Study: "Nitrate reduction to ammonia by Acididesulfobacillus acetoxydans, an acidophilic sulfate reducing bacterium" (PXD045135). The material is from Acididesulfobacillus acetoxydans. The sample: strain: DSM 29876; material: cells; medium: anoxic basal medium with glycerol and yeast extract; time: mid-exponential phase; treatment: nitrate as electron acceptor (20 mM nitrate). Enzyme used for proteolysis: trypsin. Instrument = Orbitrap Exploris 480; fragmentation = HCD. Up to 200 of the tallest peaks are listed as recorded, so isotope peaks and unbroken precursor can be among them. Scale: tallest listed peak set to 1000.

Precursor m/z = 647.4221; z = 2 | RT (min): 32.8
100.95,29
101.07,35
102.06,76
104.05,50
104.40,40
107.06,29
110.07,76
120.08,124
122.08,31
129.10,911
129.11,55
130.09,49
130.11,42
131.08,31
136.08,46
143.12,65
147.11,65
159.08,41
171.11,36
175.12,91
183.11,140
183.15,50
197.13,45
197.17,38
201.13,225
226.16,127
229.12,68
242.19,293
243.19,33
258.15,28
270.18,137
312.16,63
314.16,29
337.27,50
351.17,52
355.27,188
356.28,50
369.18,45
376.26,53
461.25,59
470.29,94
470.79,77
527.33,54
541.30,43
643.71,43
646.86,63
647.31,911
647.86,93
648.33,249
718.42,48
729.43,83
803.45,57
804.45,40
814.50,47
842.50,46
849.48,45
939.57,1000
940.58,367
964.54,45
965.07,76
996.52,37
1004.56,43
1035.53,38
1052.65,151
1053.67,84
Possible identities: {"LKIPLEALAGIR": "90%"}
Molecular formula: C60H108N16O15; Precursor error: +9.0 ppm; Intensity explained: 35%; Measured neutral mass: 1292.830 Da; Order not fixed by the main ion series: L1-K2, P4-L5, E6-I11
Peak annotations:
102.06: imm E
129.11: imm R
175.12: y1+
242.19: b2+
243.19: b2+ M+1
337.27: b3-H2O+
355.27: b3+
356.28: b3+ M+1
470.29: y9++
470.79: y9++ M+1
729.43: y7+
939.57: y9+
940.58: y9+ M+1
1052.65: y10+